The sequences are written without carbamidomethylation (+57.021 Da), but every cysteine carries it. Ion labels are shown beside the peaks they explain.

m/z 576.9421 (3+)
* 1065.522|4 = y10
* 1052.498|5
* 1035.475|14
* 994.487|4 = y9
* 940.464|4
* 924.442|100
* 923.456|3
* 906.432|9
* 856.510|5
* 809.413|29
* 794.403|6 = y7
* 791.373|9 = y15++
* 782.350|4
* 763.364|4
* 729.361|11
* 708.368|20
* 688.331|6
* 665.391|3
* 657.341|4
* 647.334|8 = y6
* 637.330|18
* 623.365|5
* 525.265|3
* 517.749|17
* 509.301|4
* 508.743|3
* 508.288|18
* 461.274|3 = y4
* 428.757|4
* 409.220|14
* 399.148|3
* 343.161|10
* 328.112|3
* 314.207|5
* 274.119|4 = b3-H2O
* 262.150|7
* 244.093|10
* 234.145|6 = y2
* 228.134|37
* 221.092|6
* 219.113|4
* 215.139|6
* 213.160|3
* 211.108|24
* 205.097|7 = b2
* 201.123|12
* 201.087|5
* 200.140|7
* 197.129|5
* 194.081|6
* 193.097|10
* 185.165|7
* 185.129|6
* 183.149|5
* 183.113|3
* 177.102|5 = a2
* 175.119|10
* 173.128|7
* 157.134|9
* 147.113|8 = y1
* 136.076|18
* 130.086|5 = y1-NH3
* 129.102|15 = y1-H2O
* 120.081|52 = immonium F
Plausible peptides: {"FGSEDKAAEFADNISK": 0.98}
Formula: C75H113N19O28; Mass error: +2.4 ppm; Bonds covered: 9 of 15; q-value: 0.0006; Protein match: Uncharacterized protein (GL50803_0010196, A8BK86); Location: 124-139; Precursor neutral mass: 1727.804 Da; Termini: one end was not made by the enzyme; Order not shown by the fragments: S3-K6, A8-E9, A11-D12, N13-I14

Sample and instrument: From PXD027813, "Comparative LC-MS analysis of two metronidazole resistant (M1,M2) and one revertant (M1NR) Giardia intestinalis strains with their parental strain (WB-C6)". The sample originates from Giardia lamblia ATCC 50803. Sample conditions: material: trophozoite cells; medium: TYI-S-33; strain: WB-C6; genotype: parental, metronidazole sensitive. The proteins underwent trypsin digestion. Fragment spectra were generated by HCD and measured on Q Exactive Plus.